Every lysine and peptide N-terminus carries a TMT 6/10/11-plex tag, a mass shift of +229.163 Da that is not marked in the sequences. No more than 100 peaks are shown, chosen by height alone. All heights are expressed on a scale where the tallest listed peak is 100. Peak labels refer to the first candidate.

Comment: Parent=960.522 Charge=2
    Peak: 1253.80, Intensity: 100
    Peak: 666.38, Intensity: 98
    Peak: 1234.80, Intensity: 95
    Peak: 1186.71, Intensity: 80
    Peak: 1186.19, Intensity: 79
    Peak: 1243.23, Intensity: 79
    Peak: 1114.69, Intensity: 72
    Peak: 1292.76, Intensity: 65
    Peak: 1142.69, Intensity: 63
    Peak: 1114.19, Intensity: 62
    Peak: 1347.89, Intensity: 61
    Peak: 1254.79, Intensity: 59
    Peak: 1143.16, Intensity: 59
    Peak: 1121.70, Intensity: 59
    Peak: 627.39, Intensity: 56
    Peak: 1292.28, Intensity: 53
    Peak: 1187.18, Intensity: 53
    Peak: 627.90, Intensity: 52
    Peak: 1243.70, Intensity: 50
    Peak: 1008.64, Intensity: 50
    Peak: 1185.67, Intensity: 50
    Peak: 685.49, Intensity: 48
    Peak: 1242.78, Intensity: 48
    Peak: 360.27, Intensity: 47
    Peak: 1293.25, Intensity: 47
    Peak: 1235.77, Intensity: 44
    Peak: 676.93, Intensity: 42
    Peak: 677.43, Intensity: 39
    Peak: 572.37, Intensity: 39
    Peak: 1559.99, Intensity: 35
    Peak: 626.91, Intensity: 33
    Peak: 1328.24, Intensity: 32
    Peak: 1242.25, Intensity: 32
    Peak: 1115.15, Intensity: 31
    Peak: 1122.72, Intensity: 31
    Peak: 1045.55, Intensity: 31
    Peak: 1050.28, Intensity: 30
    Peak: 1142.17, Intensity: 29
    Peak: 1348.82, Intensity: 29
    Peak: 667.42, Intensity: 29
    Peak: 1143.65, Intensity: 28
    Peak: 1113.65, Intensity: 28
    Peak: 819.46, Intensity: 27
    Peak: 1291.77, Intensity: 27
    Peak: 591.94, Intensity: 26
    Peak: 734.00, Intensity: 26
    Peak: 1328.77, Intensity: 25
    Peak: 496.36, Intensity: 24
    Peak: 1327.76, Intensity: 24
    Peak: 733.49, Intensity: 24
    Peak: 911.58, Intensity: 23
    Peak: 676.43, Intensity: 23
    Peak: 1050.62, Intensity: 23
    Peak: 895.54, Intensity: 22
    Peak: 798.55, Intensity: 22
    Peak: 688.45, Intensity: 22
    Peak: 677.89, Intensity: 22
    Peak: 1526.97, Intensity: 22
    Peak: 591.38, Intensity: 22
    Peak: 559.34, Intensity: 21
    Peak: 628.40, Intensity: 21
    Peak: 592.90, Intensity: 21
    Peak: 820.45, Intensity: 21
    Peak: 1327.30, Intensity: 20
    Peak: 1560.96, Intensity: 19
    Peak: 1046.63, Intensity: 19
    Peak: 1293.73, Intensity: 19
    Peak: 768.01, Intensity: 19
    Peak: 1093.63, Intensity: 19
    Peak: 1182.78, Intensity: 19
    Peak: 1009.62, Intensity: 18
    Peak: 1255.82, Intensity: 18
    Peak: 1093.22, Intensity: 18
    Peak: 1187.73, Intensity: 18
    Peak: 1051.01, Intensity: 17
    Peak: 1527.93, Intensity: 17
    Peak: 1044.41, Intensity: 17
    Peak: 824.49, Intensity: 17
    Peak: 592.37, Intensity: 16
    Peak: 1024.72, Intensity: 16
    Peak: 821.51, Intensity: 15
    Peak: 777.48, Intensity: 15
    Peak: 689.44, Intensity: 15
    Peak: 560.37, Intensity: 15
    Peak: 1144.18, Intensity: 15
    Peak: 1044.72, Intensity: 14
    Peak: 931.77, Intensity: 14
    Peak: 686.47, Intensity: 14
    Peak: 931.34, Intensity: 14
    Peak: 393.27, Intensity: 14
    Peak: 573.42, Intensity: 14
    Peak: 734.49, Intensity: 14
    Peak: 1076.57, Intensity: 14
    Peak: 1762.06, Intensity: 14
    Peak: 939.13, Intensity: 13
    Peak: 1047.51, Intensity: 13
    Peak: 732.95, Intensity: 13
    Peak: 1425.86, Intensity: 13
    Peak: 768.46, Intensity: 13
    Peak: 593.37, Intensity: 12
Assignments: y3 +QGR at 360.27, y5 +PD at 572.37, y6 +L at 685.49, y7 +I at 798.55, y8 +L at 911.58, y9 +L at 1024.72, y11 +SA at 1182.78, y11++ at 591.94, y12 +A at 1253.80, y12++ at 627.39, y14 +GN[Deamidated] at 1425.86, y15 +T at 1526.97, b1 +Y at 393.27, b4 +TGN[Deamidated] at 666.38, b6 +AS at 824.49, b7 +A at 895.54, b8 +L at 1008.64, b9 +L at 1121.70, b10 +I at 1234.80, b11 +L at 1347.89, b13 +PD at 1559.99, y5 iso1 at 573.42, y6 iso1 at 686.47, b8 iso1 at 1009.62, b9 iso1 at 1122.72, b10 iso1 at 1235.77, y12 iso1 at 1254.79, b11 iso1 at 1348.82, y15 iso1 at 1527.93, b13 iso1 at 1560.96
Candidate peptides:
- YTGN[Deamidated]ASALLILPDQGR at M+1 | highly likely, 90%
Modifications: deamidation on N4; Chemical formula: C82[13C]4H140N21[15N]O27; Bond coverage: 11 of 15; Source protein: Serine protease inhibitor A3K (Serpina3k, P07759); Location: 267-282; Protein's organism: Mus musculus

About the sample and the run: Species of origin: Mus musculus. Sample details: material: cerebral cortex; time: adult; extract: N-glycopeptides (HILIC and multi-lectin enrichment, PNGase F deglycosylated); fraction: 9. Proteolysis was carried out with trypsin. For these measurements the instrument was Orbitrap Fusion Lumos and fragmentation was done by CID. Fragment tolerance: 0.5 m/z.